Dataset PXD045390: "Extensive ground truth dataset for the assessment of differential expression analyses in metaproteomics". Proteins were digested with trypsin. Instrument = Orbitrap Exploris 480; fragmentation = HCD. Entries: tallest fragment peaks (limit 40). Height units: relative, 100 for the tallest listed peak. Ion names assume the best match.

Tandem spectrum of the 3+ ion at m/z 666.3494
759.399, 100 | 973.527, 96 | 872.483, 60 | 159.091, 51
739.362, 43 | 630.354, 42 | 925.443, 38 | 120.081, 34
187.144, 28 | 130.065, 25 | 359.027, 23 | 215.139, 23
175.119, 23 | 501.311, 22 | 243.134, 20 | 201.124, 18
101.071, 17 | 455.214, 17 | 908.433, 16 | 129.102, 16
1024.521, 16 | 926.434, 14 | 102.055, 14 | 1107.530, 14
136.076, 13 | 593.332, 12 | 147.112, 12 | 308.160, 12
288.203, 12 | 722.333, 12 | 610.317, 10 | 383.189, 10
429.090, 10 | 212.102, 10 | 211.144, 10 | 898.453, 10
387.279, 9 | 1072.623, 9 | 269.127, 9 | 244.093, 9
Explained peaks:
102.055	immonium E
159.091	immonium W
175.119	y1
187.144	TL-CO internal
201.124	VT internal
212.102	b2
215.139	TL internal
243.134	LE internal
244.093	EN internal
269.127	b3
288.203	y2
383.189	PGID internal
387.279	y3
501.311	y4
610.317	b6
630.354	y5
722.333	b7-NH3
739.362	b7
759.399	y6
872.483	y7
925.443	b8
973.527	y8
1024.521	b9
1107.530	b10-H2O
First choice: NPGIDLEWVTLEENVLR - 0.99
Calculated mass: 1996.0266 Da | Precursor error: -0.1 ppm | Observed mass: 1996.026 Da | Order not fixed by the main ion series: N1-P2, I4-L6